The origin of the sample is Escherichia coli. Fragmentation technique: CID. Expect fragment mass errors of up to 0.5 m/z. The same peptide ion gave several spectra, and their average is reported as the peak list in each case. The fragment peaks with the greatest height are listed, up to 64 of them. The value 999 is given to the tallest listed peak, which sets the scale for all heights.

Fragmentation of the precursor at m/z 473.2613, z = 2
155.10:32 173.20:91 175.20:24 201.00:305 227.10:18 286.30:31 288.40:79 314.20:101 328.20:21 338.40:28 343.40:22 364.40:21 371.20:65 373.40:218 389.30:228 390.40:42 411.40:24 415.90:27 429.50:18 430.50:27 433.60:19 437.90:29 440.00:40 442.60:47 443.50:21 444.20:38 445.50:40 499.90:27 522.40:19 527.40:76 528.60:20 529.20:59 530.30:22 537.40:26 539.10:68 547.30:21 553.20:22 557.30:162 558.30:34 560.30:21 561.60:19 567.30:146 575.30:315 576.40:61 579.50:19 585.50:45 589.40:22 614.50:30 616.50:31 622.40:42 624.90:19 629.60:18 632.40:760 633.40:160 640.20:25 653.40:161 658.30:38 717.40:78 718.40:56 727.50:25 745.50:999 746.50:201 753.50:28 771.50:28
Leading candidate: AELGWTIR
Confidence: 99%
Modifications: none
Formula: C43H68N12O12
Calculated monoisotopic mass: 944.5080 Da
Bonds covered: 6 of 7
Protein: Translocation and assembly module subunit TamB (tamB, P39321)
Location: 809-816
Residues whose order the peaks leave open: A1-E2
Fragment ions: y1 (175.20) | y3 (389.30) | y4 (575.30) | y5 (632.40) | y6 (745.50) | y6 2+ (373.40) | b2 (201.00) | b3 (314.20) | b4 (371.20) | b5 (557.30) | b6 (658.30) | b7 (771.50) | y6-H2O (727.50) | b7-H2O (753.50) | a2 (173.20) | a3 (286.30) | y3 iso1 (390.40) | y4 iso1 (576.40) | y5 iso1 (633.40) | y6 iso1 (746.50)